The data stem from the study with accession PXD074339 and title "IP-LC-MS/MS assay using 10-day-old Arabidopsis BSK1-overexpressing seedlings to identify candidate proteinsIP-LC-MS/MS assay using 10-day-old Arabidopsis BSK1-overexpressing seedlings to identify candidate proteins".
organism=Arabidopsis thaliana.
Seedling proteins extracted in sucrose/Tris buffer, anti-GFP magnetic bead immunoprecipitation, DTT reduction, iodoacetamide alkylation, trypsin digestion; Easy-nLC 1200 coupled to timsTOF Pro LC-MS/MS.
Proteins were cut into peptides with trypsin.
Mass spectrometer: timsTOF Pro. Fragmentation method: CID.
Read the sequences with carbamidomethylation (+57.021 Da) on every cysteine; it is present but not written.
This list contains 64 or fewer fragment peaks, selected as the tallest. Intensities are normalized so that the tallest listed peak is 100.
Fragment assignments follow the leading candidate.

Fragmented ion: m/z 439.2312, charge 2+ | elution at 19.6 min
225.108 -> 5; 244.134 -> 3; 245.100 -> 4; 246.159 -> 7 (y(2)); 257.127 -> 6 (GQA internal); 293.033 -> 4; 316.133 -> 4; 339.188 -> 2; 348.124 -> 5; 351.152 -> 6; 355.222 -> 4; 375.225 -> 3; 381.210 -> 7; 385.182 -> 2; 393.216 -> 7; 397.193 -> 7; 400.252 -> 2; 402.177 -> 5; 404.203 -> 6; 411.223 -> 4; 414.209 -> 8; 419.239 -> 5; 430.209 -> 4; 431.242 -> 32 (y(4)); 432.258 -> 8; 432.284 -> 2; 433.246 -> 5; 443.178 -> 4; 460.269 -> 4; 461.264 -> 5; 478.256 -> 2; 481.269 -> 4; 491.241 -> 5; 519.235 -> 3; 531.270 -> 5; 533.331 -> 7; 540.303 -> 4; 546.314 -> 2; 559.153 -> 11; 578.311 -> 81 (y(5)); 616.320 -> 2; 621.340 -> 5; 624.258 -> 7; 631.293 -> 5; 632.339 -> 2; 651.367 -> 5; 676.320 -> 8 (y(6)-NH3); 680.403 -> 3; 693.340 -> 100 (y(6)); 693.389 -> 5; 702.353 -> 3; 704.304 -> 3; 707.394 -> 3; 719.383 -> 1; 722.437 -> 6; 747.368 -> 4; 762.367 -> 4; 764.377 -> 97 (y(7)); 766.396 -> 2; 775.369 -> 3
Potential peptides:
1) LADFGQAR (99%)
Mods: none | Formula: C38H60N12O12 | Mass error: +2.8 ppm | Share of listed intensity explained: 59% | Bonds covered: 5 of 7 | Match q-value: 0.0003 | Protein match: Cyclin-dependent kinase F-1 (CDKF-1, O80345) | Location: 162-169 | Protein's organism: Arabidopsis thaliana | Order not fixed by the main ion series: G5-Q6, A7-R8